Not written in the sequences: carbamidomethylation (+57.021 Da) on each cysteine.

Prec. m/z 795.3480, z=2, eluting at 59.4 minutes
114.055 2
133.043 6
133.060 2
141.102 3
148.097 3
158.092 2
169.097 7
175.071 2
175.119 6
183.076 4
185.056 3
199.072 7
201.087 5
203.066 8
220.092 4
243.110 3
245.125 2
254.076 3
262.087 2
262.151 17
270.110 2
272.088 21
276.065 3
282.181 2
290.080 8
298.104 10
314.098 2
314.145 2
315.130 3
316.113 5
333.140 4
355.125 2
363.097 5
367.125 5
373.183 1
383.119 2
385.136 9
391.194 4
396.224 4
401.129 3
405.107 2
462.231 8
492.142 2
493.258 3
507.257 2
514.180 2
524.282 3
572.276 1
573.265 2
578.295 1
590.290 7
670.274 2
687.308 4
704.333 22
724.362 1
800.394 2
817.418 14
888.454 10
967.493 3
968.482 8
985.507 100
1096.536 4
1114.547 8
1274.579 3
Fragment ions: y1+ at 175.119, y2+ at 262.151, y3+ at 391.194, y4+ at 462.231, y5+ at 590.290, y6+ at 704.333, y7+ at 817.418, y8+ at 888.454, y9+ at 985.507, y9++ at 493.258, y10+ at 1114.547, y11+ at 1274.579, b1+ at 114.055, b2+ at 201.087, b3+ at 316.113, y1-NH3+ at 158.092, y2-NH3+ at 245.125, y3-H2O+ at 373.183, y5-H2O+ at 572.276, y5-NH3+ at 573.265, y6-NH3+ at 687.308, y7-NH3+ at 800.394, y9-H2O+ at 967.493, y9-NH3+ at 968.482, y10-H2O+ at 1096.536, b2-H2O+ at 183.076, b3-H2O+ at 298.104, int(PA-CO) at 141.102, int(PA) at 169.097, int(SD-CO) at 175.071, int(SD-H2O) at 185.056, int(SD) at 203.066, int(NQ) at 243.110, int(CE-CO) at 262.087, int(DC) at 276.065, int(PAL) at 282.181, int(CE) at 290.080, int(NQA) at 314.145, int(SDC) at 363.097, int(PALN) at 396.224, int(DCE) at 405.107, int(SDCE) at 492.142, int(PALNQ) at 524.282, C(cam) immonium at 133.043
Candidate peptides: {"[Acetyl]-ASDCEPALNQAESR": "99%"}
Formula: C62H100N20O27S | Theoretical neutral mass: 1588.6787 Da | Intensity explained: 80% | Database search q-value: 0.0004 | Source protein: Neurochondrin (Ncdn, Q9Z0E0) | Order not fixed by the main ion series: none

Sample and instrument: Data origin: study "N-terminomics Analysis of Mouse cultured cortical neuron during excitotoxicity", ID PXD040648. The analysed material came from Mus musculus. Conditions of this sample: strain: C57BL/6; material: primary cortical neurons (embryonic, 7 days in vitro); medium: neurobasal medium with B27; extract: N-terminal peptide enrichment (TAILS); fraction: fraction 1. The peptides come from proteins digested with trypsin. Measured on LTQ Orbitrap (HCD).